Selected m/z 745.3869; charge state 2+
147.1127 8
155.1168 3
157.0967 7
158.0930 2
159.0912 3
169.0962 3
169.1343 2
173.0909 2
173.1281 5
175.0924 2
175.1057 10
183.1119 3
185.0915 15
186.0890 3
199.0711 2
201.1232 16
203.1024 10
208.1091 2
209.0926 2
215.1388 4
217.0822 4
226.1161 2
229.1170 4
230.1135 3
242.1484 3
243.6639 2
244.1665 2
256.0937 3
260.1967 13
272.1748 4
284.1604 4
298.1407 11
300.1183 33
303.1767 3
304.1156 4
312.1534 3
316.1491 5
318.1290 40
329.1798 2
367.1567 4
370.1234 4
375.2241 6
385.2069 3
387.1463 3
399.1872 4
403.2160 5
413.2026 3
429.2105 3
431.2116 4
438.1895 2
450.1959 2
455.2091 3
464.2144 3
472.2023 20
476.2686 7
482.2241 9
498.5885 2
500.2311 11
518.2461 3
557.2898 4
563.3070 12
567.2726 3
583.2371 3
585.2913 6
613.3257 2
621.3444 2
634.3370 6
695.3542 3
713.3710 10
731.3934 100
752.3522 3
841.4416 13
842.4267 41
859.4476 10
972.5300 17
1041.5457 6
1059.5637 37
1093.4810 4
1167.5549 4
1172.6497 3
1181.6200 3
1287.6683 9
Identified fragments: 147.11 = y1 +K | 260.20 = y2 +L | 375.22 = y3 +D | 476.27 = y4 +T | 563.31 = y5 +S | 634.34 = y6 +A | 731.39 = y7 +P | 859.45 = y8 +Q | 972.53 = y9 +I | 1059.56 = y10 +S | 1172.65 = y11 +L | 1287.67 = y12 +D | 203.10 = b2 +TT | 318.13 = b3 +D | 431.21 = b4 +L | 518.25 = b5 +S | 713.37 = y7-H2O | 841.44 = y8-H2O | 842.43 = y8-NH3 | 1041.55 = y10-H2O | 185.09 = b2-H2O | 300.12 = b3-H2O | 413.20 = b4-H2O | 500.23 = b5-H2O | 613.33 = b6-H2O | 175.11 = a2 | 403.22 = a4 | 169.10 = int PA | 173.13 = int LS-CO | 183.11 = int LS-H2O | 199.07 = int TD-H2O | 201.12 = int LS | 217.08 = int TD | 226.12 = int QP | 229.12 = int DL | 242.15 = int IQ | 298.14 = int DLS-H2O | 304.12 = int STD | 316.15 = int DLS | 329.18 = int SIQ | 472.20 = int PASTD
Sequences that fit:
* TTDLSIQPASTDLK (90%)
Mods: none; Molecular formula: C63H108N16O25; Monoisotopic mass: 1488.7672 Da; Bond coverage: 12 of 13; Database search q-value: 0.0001; Protein's organism: Homo sapiens

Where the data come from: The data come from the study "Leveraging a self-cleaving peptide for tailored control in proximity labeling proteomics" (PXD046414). The sample material stems from Homo sapiens. Recorded for this sample: material: cells; extract: streptavidin pull-down of biotinylated proteins. Proteins were cut into peptides with trypsin. Instrument used: Q Exactive HF. Fragments with a clear isotope pattern were recalculated as singly charged ions.